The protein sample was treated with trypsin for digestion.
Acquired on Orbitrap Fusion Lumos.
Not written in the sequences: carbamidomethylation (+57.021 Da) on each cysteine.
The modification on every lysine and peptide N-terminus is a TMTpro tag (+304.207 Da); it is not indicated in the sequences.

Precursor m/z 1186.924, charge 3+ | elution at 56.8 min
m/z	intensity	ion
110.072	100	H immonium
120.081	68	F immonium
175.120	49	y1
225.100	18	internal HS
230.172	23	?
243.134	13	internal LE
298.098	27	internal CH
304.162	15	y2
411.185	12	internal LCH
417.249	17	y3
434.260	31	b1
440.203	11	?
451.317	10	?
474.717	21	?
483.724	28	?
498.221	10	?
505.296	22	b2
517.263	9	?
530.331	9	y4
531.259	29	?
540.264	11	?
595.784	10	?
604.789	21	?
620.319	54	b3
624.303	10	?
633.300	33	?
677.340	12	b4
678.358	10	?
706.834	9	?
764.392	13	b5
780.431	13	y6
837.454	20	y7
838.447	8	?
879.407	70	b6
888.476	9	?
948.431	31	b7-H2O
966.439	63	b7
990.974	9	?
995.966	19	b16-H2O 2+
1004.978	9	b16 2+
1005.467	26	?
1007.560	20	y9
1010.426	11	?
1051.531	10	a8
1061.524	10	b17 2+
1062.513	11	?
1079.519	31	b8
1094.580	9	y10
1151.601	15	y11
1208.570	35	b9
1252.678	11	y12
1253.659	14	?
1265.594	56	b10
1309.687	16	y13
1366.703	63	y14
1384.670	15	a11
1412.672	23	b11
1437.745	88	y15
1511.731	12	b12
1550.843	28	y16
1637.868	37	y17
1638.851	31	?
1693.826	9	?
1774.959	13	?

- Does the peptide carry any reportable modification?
  No modification to report.

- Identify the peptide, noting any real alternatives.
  {"EADGSDSLEGFVLCHSIAGGTGSGLGSYLLER": "firm, 99%"}

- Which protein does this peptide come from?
  Tubulin gamma-1 chain (Tubg1, P83887), residues 125 to 156 (other genes whose proteins hold it: 1).

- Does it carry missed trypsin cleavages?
  No missed sites.